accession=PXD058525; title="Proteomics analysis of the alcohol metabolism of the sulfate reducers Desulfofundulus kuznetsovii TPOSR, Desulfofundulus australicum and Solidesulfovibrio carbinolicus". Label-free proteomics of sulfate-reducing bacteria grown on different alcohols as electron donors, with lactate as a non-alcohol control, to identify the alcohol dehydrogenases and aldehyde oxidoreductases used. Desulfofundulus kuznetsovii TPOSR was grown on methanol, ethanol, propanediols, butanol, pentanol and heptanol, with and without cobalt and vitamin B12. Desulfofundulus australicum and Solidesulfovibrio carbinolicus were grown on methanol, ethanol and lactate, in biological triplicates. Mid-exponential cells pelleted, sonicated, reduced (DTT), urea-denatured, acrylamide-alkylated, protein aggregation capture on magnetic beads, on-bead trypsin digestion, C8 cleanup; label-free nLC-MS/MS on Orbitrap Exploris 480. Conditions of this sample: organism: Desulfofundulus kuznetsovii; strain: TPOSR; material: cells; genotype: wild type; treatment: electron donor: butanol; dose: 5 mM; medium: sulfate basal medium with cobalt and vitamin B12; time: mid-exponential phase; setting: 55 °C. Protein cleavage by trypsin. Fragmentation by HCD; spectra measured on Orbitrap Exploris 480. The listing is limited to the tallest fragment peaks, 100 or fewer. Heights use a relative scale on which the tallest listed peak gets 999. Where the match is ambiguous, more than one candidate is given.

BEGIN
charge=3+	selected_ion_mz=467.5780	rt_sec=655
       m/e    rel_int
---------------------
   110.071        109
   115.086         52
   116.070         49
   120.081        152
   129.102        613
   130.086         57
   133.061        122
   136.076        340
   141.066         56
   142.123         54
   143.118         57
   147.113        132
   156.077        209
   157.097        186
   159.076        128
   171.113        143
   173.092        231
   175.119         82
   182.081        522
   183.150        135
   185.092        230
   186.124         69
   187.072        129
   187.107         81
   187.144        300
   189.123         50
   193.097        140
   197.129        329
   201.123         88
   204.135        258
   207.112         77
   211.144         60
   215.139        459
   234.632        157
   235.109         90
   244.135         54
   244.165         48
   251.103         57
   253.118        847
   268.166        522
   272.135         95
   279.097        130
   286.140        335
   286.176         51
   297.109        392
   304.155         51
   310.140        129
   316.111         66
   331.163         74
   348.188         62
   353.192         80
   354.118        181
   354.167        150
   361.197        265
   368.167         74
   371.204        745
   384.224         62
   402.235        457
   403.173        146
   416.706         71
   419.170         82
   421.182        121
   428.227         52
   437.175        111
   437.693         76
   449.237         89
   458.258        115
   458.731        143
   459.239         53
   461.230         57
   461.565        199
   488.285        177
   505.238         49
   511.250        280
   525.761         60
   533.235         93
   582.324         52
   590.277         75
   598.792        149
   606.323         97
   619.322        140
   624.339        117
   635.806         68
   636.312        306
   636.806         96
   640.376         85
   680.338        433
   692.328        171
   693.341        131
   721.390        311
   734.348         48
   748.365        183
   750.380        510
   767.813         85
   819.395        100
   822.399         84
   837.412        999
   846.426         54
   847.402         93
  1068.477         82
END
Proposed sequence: RDVPPDPIYNSK 99%
Modifications: none
Monoisotopic mass: 1399.7096 Da
Mass error: +1.8 ppm
Intensity explained: 24%
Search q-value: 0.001
Measured neutral mass: 1399.712 Da
Order taken from the database: R1-D2, P5-D6, N10-S11
Peak labels:
- 147.11: y1+
- 348.19: y3+
- 511.25: y4+
- 624.34: y5+
- 721.39: y6+
- 361.20: y6++
- 272.14: b2+
- 371.20: b3+
- 234.63: b4++
- 680.34: b6+
- 129.10: y1-H2O+
- 130.09: y1-NH3+
- 331.16: y3-NH3+
- 606.32: y5-H2O+
- 304.16: y5-NH3++
- 819.40: y7-NH3+
- 353.19: b3-H2O+
- 310.14: int. PPD
- 136.08: Y immonium